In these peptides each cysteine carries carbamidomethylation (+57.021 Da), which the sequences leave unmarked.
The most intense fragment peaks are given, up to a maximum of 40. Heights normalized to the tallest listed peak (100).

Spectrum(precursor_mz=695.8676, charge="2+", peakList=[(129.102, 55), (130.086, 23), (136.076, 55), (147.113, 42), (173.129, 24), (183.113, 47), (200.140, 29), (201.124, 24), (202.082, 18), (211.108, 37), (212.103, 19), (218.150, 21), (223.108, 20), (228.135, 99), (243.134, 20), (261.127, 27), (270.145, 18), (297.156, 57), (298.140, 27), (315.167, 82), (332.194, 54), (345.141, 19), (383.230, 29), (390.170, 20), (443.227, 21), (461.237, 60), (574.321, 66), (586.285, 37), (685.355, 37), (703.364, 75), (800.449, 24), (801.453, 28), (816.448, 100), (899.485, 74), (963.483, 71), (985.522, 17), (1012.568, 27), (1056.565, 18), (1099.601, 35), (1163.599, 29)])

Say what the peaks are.
| m/z | ion |
|---|---|
| 816.448 | y7 |
| 228.135 | b2 |
| 315.167 | b3 |
| 703.364 | y6 |
| 899.485 | y8-CH4SO |
| 963.483 | y8 |
| 574.321 | y5 |
| 461.237 | y4 |
| 297.156 | b3-H2O |
| 129.102 | y1-H2O |
| 332.194 | y3 |
| 147.113 | y1 |
| 685.355 | y6-H2O |
| 211.108 | b2-NH3 |
| 1099.601 | y10-CH4SO |
| 200.140 | a2 |
| 1163.599 | y10 |
| 1012.568 | y9-CH4SO |
| 261.127 | internal-LM(+15.99) |
| 298.140 | b3-NH3 |
| 201.124 | y2-NH3 |
| 130.086 | y1-NH3 |
| 218.150 | y2 |
| 443.227 | y4-H2O |
| 243.134 | internal-LE |
| 390.170 | internal-M(+15.99)LE |
| 202.082 | internal-NS |

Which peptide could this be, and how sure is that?
LNSLM(+15.99)LEIENAK
Chance of being right: 0.99

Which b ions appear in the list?
b2 and b3.

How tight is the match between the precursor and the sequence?
Taking 695.8660 as the calculated m/z, the error equals +2.4 ppm.

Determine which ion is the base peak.
The peak at m/z 816.448 is the ion y7, which here means the last 7 residues (LEIENAK), charge 1+.

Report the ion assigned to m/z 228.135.
Identity of m/z 228.135: b2 - the first 2 residues (LN), charge 1+.